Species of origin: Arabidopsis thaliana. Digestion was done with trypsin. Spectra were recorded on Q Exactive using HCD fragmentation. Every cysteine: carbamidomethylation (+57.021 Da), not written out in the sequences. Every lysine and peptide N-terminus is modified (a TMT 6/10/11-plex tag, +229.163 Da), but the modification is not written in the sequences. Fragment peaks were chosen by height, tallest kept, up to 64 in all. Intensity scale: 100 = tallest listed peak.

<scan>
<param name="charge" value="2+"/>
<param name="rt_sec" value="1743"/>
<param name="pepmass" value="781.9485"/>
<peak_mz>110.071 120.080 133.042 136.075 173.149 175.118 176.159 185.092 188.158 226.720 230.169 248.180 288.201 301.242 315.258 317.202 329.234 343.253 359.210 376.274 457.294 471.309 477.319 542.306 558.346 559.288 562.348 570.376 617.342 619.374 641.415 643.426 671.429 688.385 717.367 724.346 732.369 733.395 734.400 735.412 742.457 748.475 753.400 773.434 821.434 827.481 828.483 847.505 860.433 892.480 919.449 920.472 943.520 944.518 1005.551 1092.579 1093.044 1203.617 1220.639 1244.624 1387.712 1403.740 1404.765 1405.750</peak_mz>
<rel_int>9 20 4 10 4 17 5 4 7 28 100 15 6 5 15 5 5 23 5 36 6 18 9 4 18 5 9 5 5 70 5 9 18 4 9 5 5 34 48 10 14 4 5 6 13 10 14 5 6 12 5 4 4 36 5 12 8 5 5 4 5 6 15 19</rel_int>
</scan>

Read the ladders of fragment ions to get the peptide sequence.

Precursor neutral mass is 1561.882 Da (m/z 781.9485, charge state 2+).

Reading from the C-terminal end, the y series starts at water plus a proton (19.018):
y1 376.274: +357.256 = K(+229.16)
y2 562.348: +186.074 = W
y3 619.374: +57.026 = G
y4 734.400: +115.026 = perhaps D
y5 821.434: +87.034 = S
y6 892.480: +71.046 = A
y7 1005.551: +113.071 = L/I
y8 1092.579: +87.028 = S
y9 1220.639: +128.060 = Q
How far from the last y ion to MH+? 342.25 = L/I with the terminal +229.16

b ladder (N-terminus first), start = proton (1.007):
b1 343.253: +342.246 = L/I with the terminal +229.16
b2 471.309: +128.056 = Q
b3 558.346: +87.037 = S
b4 671.429: +113.083 = L/I
b5 742.457: +71.028 = A
b7 944.518: +202.061 = a mass that would fit A + M, or D + S
Interval from the last b ion to the full peptide (MH+ less H2O): 600.36 = a stretch that the mass alone does not identify

What the steps support is LQSLAS(115.026 Da)GWK; they leave the rest open. Leu and Ile weigh the same, so both are written L.

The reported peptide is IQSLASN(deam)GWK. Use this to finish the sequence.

Gap 115.026 -> N(deam) (115.027)
Calculated mass 1561.887 Da; observed 1561.882 Da.

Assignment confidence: 0.99
Assignments: 230.17 = cleaved tag; 315.26 = a1; 343.25 = b1; 376.27 = y1; 471.31 = b2; 558.35 = b3; 562.35 = y2; 619.37 = y3; 643.43 = a4; 671.43 = b4; 717.37 = y4-17; 734.40 = y4; 735.41 = y4 M+1; 742.46 = b5; 773.43 = p-17^2; 821.43 = y5; 892.48 = y6; 944.52 = b7; 1005.55 = y7; 1092.58 = y8; 1203.62 = y9-17; 1220.64 = y9